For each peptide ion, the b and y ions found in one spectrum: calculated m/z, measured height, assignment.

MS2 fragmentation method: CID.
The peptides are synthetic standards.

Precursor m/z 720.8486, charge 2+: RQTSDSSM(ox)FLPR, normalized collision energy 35
* 1284.589   14 [y11]
* 1266.578   6 [b11]
* 1169.526   18 [b10]
* 1156.530   3 [y10]
* 1056.442   5 [b9]
* 1055.483   2 [y9]
* 968.451   1 [y8]
* 909.373   6 [b8]
* 853.424   69 [y7]
* 766.392   3 [y6]
* 762.338   3 [b7]
* 679.360   6 [y5]
* 675.306   13 [b6]
* 642.798   61 [y11(2+)]
* 633.793   17 [b11(2+)]
* 588.274   100 [b5]
* 585.266   1 [b10(2+)]
* 532.324   4 [y4]
* 528.724   6 [b9(2+)]
* 528.245   6 [y9(2+)]
* 473.247   2 [b4]
* 455.190   1 [b8(2+)]
* 427.215   2 [y7(2+)]
* 386.215   2 [b3]
* 385.256   2 [y3]
* 381.672   1 [b7(2+)]
* 338.156   1 [b6(2+)]
* 285.167   1 [b2]
* 272.172   8 [y2]

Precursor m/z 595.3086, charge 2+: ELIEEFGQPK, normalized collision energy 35
* 1060.567   1 [y9]
* 1043.504   1 [b9]
* 947.483   62 [y8]
* 946.452   39 [b8]
* 834.399   100 [y7]
* 818.393   12 [b7]
* 761.372   12 [b6]
* 705.357   76 [y6]
* 614.303   9 [b5]
* 576.314   85 [y5]
* 530.787   1 [y9(2+)]
* 485.261   7 [b4]
* 429.246   75 [y4]
* 417.703   1 [y7(2+)]
* 356.218   10 [b3]
* 288.661   1 [y5(2+)]
* 243.134   1 [b2]

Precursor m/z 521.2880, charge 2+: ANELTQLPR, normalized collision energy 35
* 970.532   1 [y8]
* 867.457   2 [b8]
* 856.489   31 [y7]
* 770.404   39 [b7]
* 727.446   47 [y6]
* 657.320   17 [b6]
* 614.362   100 [y5]
* 529.262   5 [b5]
* 513.314   46 [y4]
* 485.769   8 [y8(2+)]
* 428.748   9 [y7(2+)]
* 428.214   30 [b4]
* 385.256   42 [y3]
* 364.227   1 [y6(2+)]
* 315.130   25 [b3]
* 307.685   1 [y5(2+)]
* 272.172   78 [y2]
* 186.087   14 [b2]
* 175.119   5 [y1]

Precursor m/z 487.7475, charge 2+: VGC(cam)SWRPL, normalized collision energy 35
* 875.419   14 [y7]
* 843.393   1 [b7]
* 818.398   10 [y6]
* 746.340   39 [b6]
* 658.367   48 [y5]
* 590.239   7 [b5]
* 571.335   29 [y4]
* 438.213   5 [y7(2+)]
* 422.200   5 [b7(2+)]
* 409.703   100 [y6(2+)]
* 404.160   7 [b4]
* 385.256   22 [y3]
* 373.674   1 [b6(2+)]
* 329.687   1 [y5(2+)]
* 317.128   26 [b3]
* 286.171   1 [y4(2+)]
* 229.155   27 [y2]
* 157.097   3 [b2]

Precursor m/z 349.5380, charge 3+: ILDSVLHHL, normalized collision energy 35
* 820.431   1 [y7]
* 778.446   1 [b7]
* 705.404   1 [y6]
* 641.387   1 [b6]
* 618.372   1 [y5]
* 528.303   2 [b5]
* 519.304   7 [y4]
* 467.261   100 [y8(2+)]
* 458.256   8 [b8(2+)]
* 429.234   1 [b4]
* 410.719   80 [y7(2+)]
* 406.220   6 [y3]
* 353.206   2 [y6(2+)]
* 342.202   1 [b3]
* 309.690   1 [y5(2+)]
* 269.161   2 [y2]
* 260.156   3 [y4(2+)]
* 227.175   13 [b2]
* 132.102   1 [y1]

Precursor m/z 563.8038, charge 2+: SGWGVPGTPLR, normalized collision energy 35
* 982.547   1 [y9]
* 952.489   1 [b10]
* 839.405   1 [b9]
* 796.468   8 [y8]
* 742.352   3 [b8]
* 739.446   2 [y7]
* 641.304   21 [b7]
* 640.378   100 [y6]
* 584.283   1 [b6]
* 543.325   1 [y5]
* 520.288   1 [y10(2+)]
* 491.777   4 [y9(2+)]
* 487.230   68 [b5]
* 486.303   2 [y4]
* 388.162   4 [b4]
* 385.256   4 [y3]
* 370.227   2 [y7(2+)]
* 331.140   3 [b3]
* 320.692   1 [y6(2+)]
* 288.203   1 [y2]
* 272.166   1 [y5(2+)]
* 175.119   1 [y1]

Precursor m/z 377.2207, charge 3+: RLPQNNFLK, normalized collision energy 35
* 870.458   4 [b7]
* 860.462   1 [y7]
* 763.410   1 [y6]
* 723.390   1 [b6]
* 635.351   60 [y5]
* 609.347   2 [b5]
* 521.308   27 [y4]
* 495.304   17 [b4]
* 492.275   100 [b8(2+)]
* 487.277   9 [y8(2+)]
* 435.733   31 [b7(2+)]
* 430.735   12 [y7(2+)]
* 407.265   35 [y3]
* 382.208   1 [y6(2+)]
* 362.198   31 [b6(2+)]
* 318.179   12 [y5(2+)]
* 305.177   19 [b5(2+)]
* 270.192   47 [b2]
* 261.158   6 [y4(2+)]
* 260.197   18 [y2]
* 248.156   69 [b4(2+)]
* 204.136   2 [y3(2+)]
* 184.126   6 [b3(2+)]
* 147.113   24 [y1]

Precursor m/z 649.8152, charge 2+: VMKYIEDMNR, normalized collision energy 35
* 1199.555   1 [y9]
* 1124.511   1 [b9]
* 1068.514   14 [y8]
* 1010.469   1 [b8]
* 940.419   75 [y7]
* 879.428   11 [b7]
* 777.356   54 [y6]
* 764.401   8 [b6]
* 664.272   27 [y5]
* 635.359   13 [b5]
* 600.281   20 [y9(2+)]
* 535.229   100 [y4]
* 534.761   100 [y8(2+)]
* 522.274   25 [b4]
* 470.713   1 [y7(2+)]
* 440.218   1 [b7(2+)]
* 420.202   17 [y3]
* 389.182   1 [y6(2+)]
* 359.211   5 [b3]
* 332.640   1 [y5(2+)]
* 318.183   1 [b5(2+)]
* 289.162   2 [y2]
* 231.116   2 [b2]

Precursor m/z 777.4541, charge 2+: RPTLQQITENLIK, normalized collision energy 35
* 1407.795   47 [b12]
* 1397.800   7 [y12]
* 1300.747   3 [y11]
* 1294.711   60 [b11]
* 1199.699   2 [y10]
* 1181.627   32 [b10]
* 1086.615   6 [y9]
* 1067.584   45 [b9]
* 958.557   4 [y8]
* 938.542   17 [b8]
* 837.494   48 [b7]
* 830.498   4 [y7]
* 724.410   21 [b6]
* 717.414   16 [y6]
* 704.401   14 [b12(2+)]
* 699.404   6 [y12(2+)]
* 647.859   100 [b11(2+)]
* 616.366   13 [y5]
* 600.353   2 [y10(2+)]
* 596.352   12 [b5]
* 591.317   54 [b10(2+)]
* 534.296   10 [b9(2+)]
* 487.324   19 [y4]
* 469.775   8 [b8(2+)]
* 468.293   7 [b4]
* 419.251   3 [b7(2+)]
* 373.281   4 [y3]
* 362.709   2 [b6(2+)]
* 359.211   2 [y6(2+)]
* 355.209   2 [b3]
* 260.197   7 [y2]
* 254.161   3 [b2]